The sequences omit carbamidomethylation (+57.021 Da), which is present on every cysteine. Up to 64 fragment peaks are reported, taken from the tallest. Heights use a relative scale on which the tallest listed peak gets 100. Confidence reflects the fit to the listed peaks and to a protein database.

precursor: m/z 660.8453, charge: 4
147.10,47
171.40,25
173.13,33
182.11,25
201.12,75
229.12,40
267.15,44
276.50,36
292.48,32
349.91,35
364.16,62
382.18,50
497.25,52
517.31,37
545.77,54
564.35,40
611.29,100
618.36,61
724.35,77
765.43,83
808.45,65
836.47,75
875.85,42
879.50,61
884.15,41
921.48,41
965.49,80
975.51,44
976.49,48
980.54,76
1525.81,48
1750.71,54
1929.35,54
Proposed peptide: FAHRPDPATPMLEIVEAFTQTIR
Match probability: 0.90
Modified residues: none
Monoisotopic mass: 2639.3530 Da
Error: -0.3 ppm
Matched intensity: 36%
Backbone bonds with an ion: 9 of 22
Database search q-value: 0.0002
Protein match: Voltage-gated potassium channel subunit beta (MMYC01_203403, A0A175WAC4)
Residues: 137-159
Neutral mass: 2639.352 Da
Peptide ends: one end was not made by the enzyme
Order not fixed by the main ion series: F1-D6, P7-T9, L12-V15, Q20-R23
Ion assignments: {"b11(2+)": 611.29, "y6": 765.43, "y8": 965.49, "b6": 724.35, "y7": 836.47, "y5": 618.36, "b10(2+)": 545.77, "b9(2+)": 497.25, "y4": 517.31}

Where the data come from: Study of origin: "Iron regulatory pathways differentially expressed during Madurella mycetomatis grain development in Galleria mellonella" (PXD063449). Organism of origin: Madurella mycetomatis. Sample conditions: strain: MM55; material: mycelia; treatment: iron limitation; time: 7 days; medium: iron-deplete yeast nitrogen base with glucose and glutamine, pH 6.5; extract: SDS lysate, FASP tryptic digest. Cleavage enzyme: trypsin. Instrument used: Q Exactive. Fragmentation used: HCD.